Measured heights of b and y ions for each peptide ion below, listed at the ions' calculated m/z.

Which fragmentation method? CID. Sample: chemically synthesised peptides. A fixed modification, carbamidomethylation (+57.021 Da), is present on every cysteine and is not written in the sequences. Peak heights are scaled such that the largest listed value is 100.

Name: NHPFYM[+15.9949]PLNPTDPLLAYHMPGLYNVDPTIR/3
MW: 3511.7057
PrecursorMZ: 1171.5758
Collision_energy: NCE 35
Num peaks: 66
486.3035 59 y4+
489.2562 1 y8++
496.2303 6 b4+
565.7581 2 b9++
574.3090 2 y10++
601.3304 6 y5+
614.2844 3 b10++
622.8353 2 y11++
659.2936 7 b5+
664.8082 1 b11++
688.3556 4 y12++
700.3988 2 y6+
722.3217 4 b12++
756.8850 6 y13++
770.8481 3 b13++
806.3290 16 b6+
814.4418 7 y7+
827.3901 7 b14++
838.4167 5 y14++
873.9352 9 y15++
903.3818 5 b7+
919.4507 11 b16++
930.4773 6 y16++
977.5051 14 y8+
987.0193 9 y17++
1000.9824 9 b17++
1016.4658 9 b8+
1035.5457 94 y18++
1069.5118 28 b18++
1090.5891 9 y9+
1093.0592 6 y19++
1130.5088 24 b9+
1135.0321 30 b19++
1143.5830 52 y20++
1147.6106 11 y10+
1183.5585 3 b20++
1192.1094 10 y21++
1212.0692 2 b21++
1227.5615 7 b10+
1244.6633 100 y11+
1249.1309 8 y22++
1268.6112 8 b22++
1305.6729 4 y23++
1328.6093 5 b11+
1350.1429 6 b23++
1354.1992 52 y24++
1375.7039 26 y12+
1407.1643 5 b24++
1427.7169 25 y25++
1443.6361 35 b12+
1456.6986 5 b25++
1509.2487 8 y26++
1512.7628 18 y13+
1514.2120 33 b26++
1540.6890 4 b13+
1562.7384 3 b27++
1582.7828 7 y27++
1613.2622 3 b28++
1631.3092 60 y28++
1669.8043 7 b29++
1675.8260 11 y14+
1746.8632 7 y15+
1766.8571 3 b15+
1837.8942 3 b16+
1859.9473 2 y16+
1973.0314 1 y17+

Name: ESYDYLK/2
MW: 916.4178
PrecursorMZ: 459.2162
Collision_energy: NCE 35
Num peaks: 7
147.1128 45 y1+
217.0819 2 b2+
260.1969 100 y2+
351.1789 29 y5++
423.2602 91 y3+
538.2871 73 y4+
701.3505 20 y5+

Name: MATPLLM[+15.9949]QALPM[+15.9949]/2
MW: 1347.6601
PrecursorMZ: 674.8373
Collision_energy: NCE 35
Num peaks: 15
263.1060 84 y2+
304.1326 6 b3+
376.1901 13 y3+
447.2272 2 y4+
514.2694 8 b5+
575.2858 26 y5+
627.3535 27 b6+
722.3212 19 y6+
774.3889 22 b7+
835.4052 10 y7+
902.4474 4 b8+
973.4846 11 b9+
1045.5420 19 y9+
1086.5686 100 b10+
1183.6213 7 b11+

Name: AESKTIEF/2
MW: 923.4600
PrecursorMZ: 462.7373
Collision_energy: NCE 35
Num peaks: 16
166.0863 53 y1+
201.0870 36 b2+
288.1190 3 b3+
295.1288 9 y2+
315.6765 2 b6++
362.6974 13 y6++
380.1978 64 b7++
408.2129 3 y3+
416.2140 2 b4+
427.2187 3 y7++
509.2606 1 y4+
517.2617 2 b5+
630.3457 23 b6+
637.3555 5 y5+
724.3876 100 y6+
759.3883 82 b7+

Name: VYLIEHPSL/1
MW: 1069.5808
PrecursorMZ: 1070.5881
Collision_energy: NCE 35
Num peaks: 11
316.1867 2 y3+
376.2231 3 b3+
453.2456 6 y4+
489.3072 1 b4+
582.2882 5 y5+
618.3497 5 b5+
695.3723 4 y6+
755.4086 100 b6+
808.4564 5 y7+
852.4614 5 b7+
939.4935 6 b8+

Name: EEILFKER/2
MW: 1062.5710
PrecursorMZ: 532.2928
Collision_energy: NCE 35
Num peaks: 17
175.1190 13 y1+
259.0925 30 b2+
290.1661 3 y4++
304.1616 16 y2+
346.7081 18 y5++
372.1765 20 b3+
403.2502 99 y6++
432.2565 59 y3+
445.2369 3 b7++
467.7715 56 y7++
485.2606 6 b4+
579.3250 100 y4+
632.3290 3 b5+
692.4090 74 y5+
760.4240 2 b6+
805.4930 32 y6+
889.4666 8 b7+

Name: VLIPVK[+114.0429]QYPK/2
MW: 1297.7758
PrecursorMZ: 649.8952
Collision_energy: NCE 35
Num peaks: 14
213.1598 8 b2+
244.1656 1 y2+
326.2438 5 b3+
407.2289 1 y3+
438.7505 1 y6++
487.2769 100 y7++
535.2875 3 y4+
543.8190 38 y8++
600.3610 1 y9++
764.5029 1 b6+
777.4254 2 y5+
973.5466 49 y7+
1055.6248 2 b8+
1086.6306 3 y8+

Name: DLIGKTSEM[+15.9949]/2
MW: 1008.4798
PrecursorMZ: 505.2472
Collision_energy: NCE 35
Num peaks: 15
166.0532 3 y1+
229.1183 46 b2+
295.0958 3 y2+
342.2024 30 b3+
382.1279 2 y3+
391.1917 34 y7++
399.2238 3 b4+
483.1755 6 y4+
527.3188 3 b5+
611.2705 5 y5+
628.3665 1 b6+
668.2920 100 y6+
715.3985 3 b7+
781.3760 59 y7+
844.4411 7 b8+

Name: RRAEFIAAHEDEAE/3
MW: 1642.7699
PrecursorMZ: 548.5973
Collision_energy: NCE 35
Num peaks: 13
219.0975 11 y2+
257.1483 11 b4++
387.2245 11 b6++
422.7430 11 b7++
458.2616 44 b8++
513.2892 11 b4+
526.7911 78 b9++
591.3123 39 b10++
592.2097 33 y5+
648.8258 61 b11++
713.3471 100 b12++
729.2686 6 y6+
748.8657 61 b13++

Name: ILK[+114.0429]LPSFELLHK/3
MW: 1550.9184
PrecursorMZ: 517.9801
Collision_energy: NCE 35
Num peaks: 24
199.1315 19 y3++
227.1754 13 b2+
284.1717 3 y2+
340.2287 1 b5++
383.7447 2 b6++
393.7291 6 y6++
397.2558 5 y3+
469.3133 18 b3+
485.7715 17 y8++
510.3398 8 y4+
542.3135 19 y9++
578.3422 1 b9++
582.3973 10 b4+
634.8843 6 b10++
639.3824 9 y5+
663.3824 100 y10++
703.4138 6 b11++
719.9244 33 y11++
766.4822 2 b6+
786.4509 7 y6+
873.4828 4 y7+
970.5356 20 y8+
1042.5931 1 b8+
1083.6198 2 y9+

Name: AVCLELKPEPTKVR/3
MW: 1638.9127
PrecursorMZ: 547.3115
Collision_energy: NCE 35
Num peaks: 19
171.1128 3 b2+
274.1874 1 y2+
300.6950 6 y5++
331.1435 7 b3+
413.7427 9 y7++
444.2275 2 b4+
477.7902 7 y8++
503.3300 2 y4+
520.7759 1 b9++
534.3322 12 y9++
573.2701 2 b5+
598.8535 12 y10++
600.3828 8 y5+
655.3956 41 y11++
686.3542 3 b6+
735.4109 100 y12++
784.9451 1 y13++
826.4781 8 y7+
1040.5444 2 b9+

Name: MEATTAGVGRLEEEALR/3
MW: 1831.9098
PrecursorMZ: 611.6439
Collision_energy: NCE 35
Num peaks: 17
261.0904 10 b2+
332.1275 4 b3+
433.1751 2 b4+
488.2827 3 y4+
508.2802 2 y8++
534.2228 1 b5+
536.7909 5 y9++
586.3251 2 y10++
605.2599 2 b6+
617.3253 1 y5+
650.3544 14 y12++
700.8782 19 y13++
746.3679 1 y6+
751.4021 23 y14++
786.9207 100 y15++
851.4420 26 y16++
859.4520 2 y7+